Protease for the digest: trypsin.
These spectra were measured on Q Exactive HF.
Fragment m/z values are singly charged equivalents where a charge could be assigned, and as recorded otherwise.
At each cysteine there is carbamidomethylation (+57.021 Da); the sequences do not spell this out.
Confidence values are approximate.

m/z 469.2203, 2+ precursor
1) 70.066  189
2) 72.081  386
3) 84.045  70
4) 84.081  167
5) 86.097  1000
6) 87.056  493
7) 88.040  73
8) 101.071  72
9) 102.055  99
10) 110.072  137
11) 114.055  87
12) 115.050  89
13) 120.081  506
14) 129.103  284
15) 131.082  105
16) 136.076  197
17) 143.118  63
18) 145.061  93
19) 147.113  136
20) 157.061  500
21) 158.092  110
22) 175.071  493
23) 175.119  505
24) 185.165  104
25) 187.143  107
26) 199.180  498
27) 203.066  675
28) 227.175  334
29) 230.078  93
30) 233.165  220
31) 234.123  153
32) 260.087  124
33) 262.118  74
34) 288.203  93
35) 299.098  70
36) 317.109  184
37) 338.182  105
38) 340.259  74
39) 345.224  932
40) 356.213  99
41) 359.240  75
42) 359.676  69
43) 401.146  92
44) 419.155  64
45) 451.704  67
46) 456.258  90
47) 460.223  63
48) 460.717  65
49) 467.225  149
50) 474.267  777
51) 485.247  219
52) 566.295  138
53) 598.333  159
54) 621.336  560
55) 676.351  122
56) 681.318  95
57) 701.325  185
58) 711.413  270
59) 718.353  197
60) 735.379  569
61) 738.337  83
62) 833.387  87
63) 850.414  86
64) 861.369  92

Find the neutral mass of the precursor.
936.426 Da, which is the difference m/z − 1.00728 multiplied by 2.

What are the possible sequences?
SDNFEGLR (secure, 99%)

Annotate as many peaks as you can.
immonium E-H2O = 84.045, immonium L/I = 86.097, immonium N = 87.056, immonium D = 88.040, immonium E = 102.055, immonium F = 120.081, y1-NH3 = 158.092, a2 = 175.071, y1 = 175.119, b2 = 203.066, int(DN) = 230.078, int(NF-CO) = 234.123, int(NF) = 262.118, y2 = 288.203, b3-H2O = 299.098, b3 = 317.109, y3 = 345.224, y6-NH3^2 = 359.676, y4-H2O = 456.258, y4 = 474.267, y5 = 621.336, y6-NH3 = 718.353, y6 = 735.379, y7 = 850.414

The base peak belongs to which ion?
The m/z 86.097 peak is immonium L/I, meaning the immonium ion of leucine or isoleucine.

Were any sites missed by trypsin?
No site was missed.

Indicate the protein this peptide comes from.
Mitochondrial import receptor subunit TOM40-1 (TOM40-1, Q9LHE5), residues 47 to 54.

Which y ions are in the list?
y1, y2, y3, y4, y5, y6 and y7.